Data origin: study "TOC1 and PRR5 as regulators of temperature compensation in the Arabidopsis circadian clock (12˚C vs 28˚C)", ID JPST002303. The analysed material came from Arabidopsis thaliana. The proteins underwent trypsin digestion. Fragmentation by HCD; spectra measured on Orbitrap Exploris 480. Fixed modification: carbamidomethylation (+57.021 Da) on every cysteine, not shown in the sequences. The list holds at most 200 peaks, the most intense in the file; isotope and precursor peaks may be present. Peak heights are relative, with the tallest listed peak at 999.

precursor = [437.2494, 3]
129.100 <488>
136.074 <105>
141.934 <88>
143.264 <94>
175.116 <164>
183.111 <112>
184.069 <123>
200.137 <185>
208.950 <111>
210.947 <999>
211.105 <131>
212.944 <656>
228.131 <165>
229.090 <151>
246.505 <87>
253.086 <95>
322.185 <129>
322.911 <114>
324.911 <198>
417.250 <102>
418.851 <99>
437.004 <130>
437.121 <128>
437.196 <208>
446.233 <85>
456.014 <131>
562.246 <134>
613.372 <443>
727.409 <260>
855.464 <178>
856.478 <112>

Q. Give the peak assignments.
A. 175.116 (y1) | 417.250 (y3) | 613.372 (y5) | 727.409 (y6) | 855.464 (y7) | 228.131 (b2) | 211.105 (b2-NH3) | 200.137 (a2)

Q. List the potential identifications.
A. LNNLQNPVNKR - 0.99

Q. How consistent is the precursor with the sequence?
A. theoretical_mz=437.2494; error=+0.1 ppm.

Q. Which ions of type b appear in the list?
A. b2.